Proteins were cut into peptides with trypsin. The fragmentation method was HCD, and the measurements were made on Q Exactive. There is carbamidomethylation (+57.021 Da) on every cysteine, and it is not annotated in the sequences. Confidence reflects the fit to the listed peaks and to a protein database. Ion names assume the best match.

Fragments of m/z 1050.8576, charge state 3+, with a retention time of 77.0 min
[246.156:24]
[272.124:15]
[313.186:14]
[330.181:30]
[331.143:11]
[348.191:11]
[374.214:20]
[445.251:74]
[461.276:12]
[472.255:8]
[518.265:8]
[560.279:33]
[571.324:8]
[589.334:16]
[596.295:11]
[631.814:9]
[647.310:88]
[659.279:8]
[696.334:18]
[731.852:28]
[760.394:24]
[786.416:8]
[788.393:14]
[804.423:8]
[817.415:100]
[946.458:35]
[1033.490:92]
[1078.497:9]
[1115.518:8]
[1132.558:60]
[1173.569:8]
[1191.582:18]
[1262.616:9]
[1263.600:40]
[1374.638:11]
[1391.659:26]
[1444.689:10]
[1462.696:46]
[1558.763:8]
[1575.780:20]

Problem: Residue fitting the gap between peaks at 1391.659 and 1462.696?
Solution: The peaks are 71.037 apart, matching alanine (A) with residue mass 71.037.

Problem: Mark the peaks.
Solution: 246.16 -> y2 | 272.12 -> internal-AEA | 313.19 -> internal-IAQ | 330.18 -> b3-H2O | 331.14 -> internal-CGI | 348.19 -> b3 | 374.21 -> y3 | 445.25 -> y4 | 461.28 -> b4 | 560.28 -> y5 | 571.32 -> b6-H2O | 589.33 -> b6 | 647.31 -> y6 | 696.33 -> y13 2+ | 731.85 -> y14 2+ | 760.39 -> y7 | 786.42 -> b9-H2O | 788.39 -> y15 2+ | 804.42 -> b9 | 817.42 -> y8 | 946.46 -> y9 | 1033.49 -> y10 | 1078.50 -> b12 | 1132.56 -> y11 | 1173.57 -> b13-H2O | 1191.58 -> b13 | 1262.62 -> b14 | 1263.60 -> y12 | 1374.64 -> y13-NH3 | 1391.66 -> b15 | 1444.69 -> b16-H2O | 1462.70 -> b16 | 1558.76 -> y15-NH3 | 1575.78 -> b17

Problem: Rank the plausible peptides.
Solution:
* VTFLGAGSAGCGIAEAIIAQMVSEGISDAQAR: 99%

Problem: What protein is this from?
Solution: NAD-dependent malic enzyme (maeA, B6EK11), residues 295 to 326.